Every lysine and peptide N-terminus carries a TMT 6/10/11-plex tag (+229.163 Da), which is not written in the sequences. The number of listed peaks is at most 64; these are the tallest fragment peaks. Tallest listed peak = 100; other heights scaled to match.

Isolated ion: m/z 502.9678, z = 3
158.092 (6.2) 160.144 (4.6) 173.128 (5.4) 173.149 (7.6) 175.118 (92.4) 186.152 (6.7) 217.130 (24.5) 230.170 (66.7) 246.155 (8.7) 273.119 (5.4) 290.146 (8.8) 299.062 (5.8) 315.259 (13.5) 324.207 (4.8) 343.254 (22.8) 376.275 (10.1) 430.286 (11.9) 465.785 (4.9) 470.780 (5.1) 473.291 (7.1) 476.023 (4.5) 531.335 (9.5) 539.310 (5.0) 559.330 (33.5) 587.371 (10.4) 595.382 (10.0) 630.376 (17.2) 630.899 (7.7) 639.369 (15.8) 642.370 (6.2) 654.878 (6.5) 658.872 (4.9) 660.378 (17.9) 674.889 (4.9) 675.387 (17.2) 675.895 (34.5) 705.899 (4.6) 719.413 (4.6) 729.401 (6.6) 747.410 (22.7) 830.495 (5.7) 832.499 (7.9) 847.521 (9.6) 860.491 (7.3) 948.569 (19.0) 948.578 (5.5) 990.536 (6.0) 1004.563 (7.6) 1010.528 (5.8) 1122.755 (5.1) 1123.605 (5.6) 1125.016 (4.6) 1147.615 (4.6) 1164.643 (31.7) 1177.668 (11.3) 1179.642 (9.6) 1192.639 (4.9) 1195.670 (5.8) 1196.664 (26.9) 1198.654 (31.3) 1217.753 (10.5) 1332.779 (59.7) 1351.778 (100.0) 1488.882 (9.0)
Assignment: LSETSIKDR
Confidence: 99%
Alternative assignments: none
Mods: only the fixed ones
Formula: C59[13C]8H117N15[15N]2O21
Explained intensity: 54%
Backbone bonds with an ion: 8 of 8
Neutral mass: 1505.882 Da
Labelled peaks: y1 175.118, cleaved tag 230.170, b8 1332.779, b3 559.330, y8 1164.643, b1 343.254, b5 747.410, y6 948.569, b4 660.378, y3-NH3 630.376, a1 315.259, b2 430.286, b7 1217.753, y5 847.521, a3 531.335, y2 290.146, a6 832.499, b6 860.491, internal KD 473.291, b5-H2O 729.401, y1-NH3 158.092, b4-H2O 642.370, y5-NH3 830.495, y2-NH3 273.119, y7^2 539.310, y6-H2O^2 465.785, y3^2 324.207, y8-NH3 1147.615, a5 719.413

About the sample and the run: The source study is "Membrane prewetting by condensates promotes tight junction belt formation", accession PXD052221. The biological source of the sample is Canis lupus familiaris. Conditions of this sample: strain: MDCK-II. Digest: trypsin. Instrument = Orbitrap Fusion Lumos.